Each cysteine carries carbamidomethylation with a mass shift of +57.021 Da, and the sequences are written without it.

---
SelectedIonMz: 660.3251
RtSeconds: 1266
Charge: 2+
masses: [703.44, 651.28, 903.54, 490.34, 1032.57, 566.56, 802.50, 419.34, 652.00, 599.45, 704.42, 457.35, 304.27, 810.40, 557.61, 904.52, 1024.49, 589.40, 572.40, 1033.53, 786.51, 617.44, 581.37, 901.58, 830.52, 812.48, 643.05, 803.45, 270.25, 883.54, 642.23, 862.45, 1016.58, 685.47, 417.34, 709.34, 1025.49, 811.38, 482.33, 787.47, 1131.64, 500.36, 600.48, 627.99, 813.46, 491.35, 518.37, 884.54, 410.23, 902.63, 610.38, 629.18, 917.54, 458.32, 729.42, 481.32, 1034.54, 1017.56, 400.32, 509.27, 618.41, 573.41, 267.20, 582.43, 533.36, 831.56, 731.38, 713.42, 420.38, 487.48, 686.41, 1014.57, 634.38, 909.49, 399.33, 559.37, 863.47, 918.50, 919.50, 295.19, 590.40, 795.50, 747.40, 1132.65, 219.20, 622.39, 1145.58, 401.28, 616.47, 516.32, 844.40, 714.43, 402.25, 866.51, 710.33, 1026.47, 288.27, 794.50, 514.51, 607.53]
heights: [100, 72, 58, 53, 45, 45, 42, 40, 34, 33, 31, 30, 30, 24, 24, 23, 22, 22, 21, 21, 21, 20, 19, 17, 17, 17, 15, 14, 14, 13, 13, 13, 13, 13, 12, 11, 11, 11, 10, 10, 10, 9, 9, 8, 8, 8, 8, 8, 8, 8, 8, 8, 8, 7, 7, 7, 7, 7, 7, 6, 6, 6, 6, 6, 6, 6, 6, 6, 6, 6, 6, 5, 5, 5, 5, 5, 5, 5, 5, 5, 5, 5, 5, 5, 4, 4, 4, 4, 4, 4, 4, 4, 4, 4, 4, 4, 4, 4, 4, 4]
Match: TSVETVNVADER
Probability: 99%
Formula: C53H90N16O23 | Calculated mass: 1318.6365 Da | Precursor error: -0.6 ppm | Matched intensity: 64% | Bond coverage: 10 of 11 | Observed mass: 1318.636 Da | Stretches of unproven order: T1-S2
Assignments: 304.27 y2 | 419.34 y3 | 490.34 y4 | 589.40 y5 | 703.44 y6 | 802.50 y7 | 903.54 y8 | 1032.57 y9 | 1131.64 y10 | 566.56 y10^2+ | 288.27 b3 | 417.34 b4 | 518.37 b5 | 617.44 b6 | 731.38 b7 | 830.52 b8 | 901.58 b9 | 1016.58 b10 | 1145.58 b11 | 572.40 y5-17 | 1014.57 y9-18 | 270.25 b3-18 | 399.33 b4-18 | 500.36 b5-18 | 599.45 b6-18 | 713.42 b7-18 | 812.48 b8-18 | 883.54 b9-18 | 651.28 p-18^2+ | 420.38 y3 isotope | 491.35 y4 isotope | 573.41 y5-17 isotope | 590.40 y5 isotope | 600.48 b6-18 isotope | 618.41 b6 isotope | 704.42 y6 isotope | 803.45 y7 isotope | 831.56 b8 isotope | 902.63 b9 isotope | 904.52 y8 isotope | 1017.56 b10 isotope | 1033.53 y9 isotope | 1132.65 y10 isotope

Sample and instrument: The material is from Eubacterium limosum. The study asks which enzymes let the human gut acetogen Eubacterium limosum demethylate proline betaine to N-methyl proline. Cells grown on defined medium with proline betaine were profiled by proteomics, and the proteomes were compared with lactate-grown cells to find the proline betaine:tetrahydrofolate methyltransferase system. Sample conditions: strain: ATCC 8486; material: cells; medium: defined medium with 50 mM proline betaine; treatment: growth substrate proline betaine. Digested with trypsin. Data were collected on Orbitrap Fusion. Low-resolution MS/MS; allow 0.5 m/z on fragment masses.